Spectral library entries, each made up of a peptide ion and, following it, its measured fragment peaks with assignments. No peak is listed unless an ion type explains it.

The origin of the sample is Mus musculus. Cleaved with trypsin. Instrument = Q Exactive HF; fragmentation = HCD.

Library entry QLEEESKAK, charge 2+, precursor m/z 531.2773
84.08,22(imm(K-NH3))  102.06,30(imm(E))  129.10,38(y1-H2O)  147.11,23(y1)  214.16,24(a2)  218.15,18(y2)  225.12,12(b2-NH3)  401.70,21(y7-H2O(2+))  433.28,16(y4)  522.27,100(precursor-H2O(2+))
522.77,80(precursor-NH3(2+))  562.32,16(y5)  691.37,28(y6)  820.41,30(y7)
Estimated confidence: secure

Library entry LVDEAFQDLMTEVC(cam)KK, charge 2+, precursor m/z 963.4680
147.11,19(y1)  185.16,76(a2)  201.09,9(internal EA)  213.16,39(b2)  217.08,10(internal DE-CO)  245.08,51(internal DE)  275.21,17(y2)  276.13,13(internal FQ)  289.13,25(internal C(cam)K)  316.11,83(internal DEA)
328.19,46(b3)  344.15,11(internal VDE)  415.18,23(internal VDEA)  435.24,57(y3)  457.23,22(b4)  463.18,17(internal DEAF)  500.27,15(a5)  528.27,29(b5)  534.31,42(y4)  663.35,20(y5)
675.33,21(b6)  699.84,16(y11(2+))  735.36,15(y12(2+))  764.40,57(y6)  791.37,14(y13-NH3(2+))  799.88,13(y13(2+))  857.39,24(y14(2+))  895.44,60(y7)  918.42,14(b8)  954.97,14(precursor-NH3(2+))
1008.52,67(y8)  1106.53,10(y9-NH3)  1123.55,98(y9)  1233.59,15(y10-H2O)  1234.59,44(y10-NH3)  1251.61,82(y10)  1380.66,15(y11-H2O)  1398.68,100(y11)  1469.71,59(y12)  1713.78,35(y14)
Estimated confidence: secure